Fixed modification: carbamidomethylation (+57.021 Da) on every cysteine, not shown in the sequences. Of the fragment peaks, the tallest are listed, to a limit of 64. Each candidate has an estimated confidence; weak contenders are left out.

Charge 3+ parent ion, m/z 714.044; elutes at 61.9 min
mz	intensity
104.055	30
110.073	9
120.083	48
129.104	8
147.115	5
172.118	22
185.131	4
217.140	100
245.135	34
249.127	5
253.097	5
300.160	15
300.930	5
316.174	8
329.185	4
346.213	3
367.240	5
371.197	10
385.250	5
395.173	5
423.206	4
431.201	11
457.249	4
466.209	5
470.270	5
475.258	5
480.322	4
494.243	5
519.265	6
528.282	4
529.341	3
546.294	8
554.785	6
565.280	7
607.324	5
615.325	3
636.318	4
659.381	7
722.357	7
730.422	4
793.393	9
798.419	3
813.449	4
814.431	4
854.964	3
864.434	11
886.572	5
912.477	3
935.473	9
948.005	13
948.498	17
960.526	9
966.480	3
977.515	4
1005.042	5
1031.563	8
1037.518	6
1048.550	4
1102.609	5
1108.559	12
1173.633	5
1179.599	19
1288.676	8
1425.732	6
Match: no confident match

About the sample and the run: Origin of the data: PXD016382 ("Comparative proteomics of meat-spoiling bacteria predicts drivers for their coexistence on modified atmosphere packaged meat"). Conditions of this sample: material: bacterial cells; medium: meat simulation medium; time: exponential growth phase. Proteolytic enzyme: trypsin. Peptides were fragmented with HCD and the spectra were recorded on Q Exactive HF-X.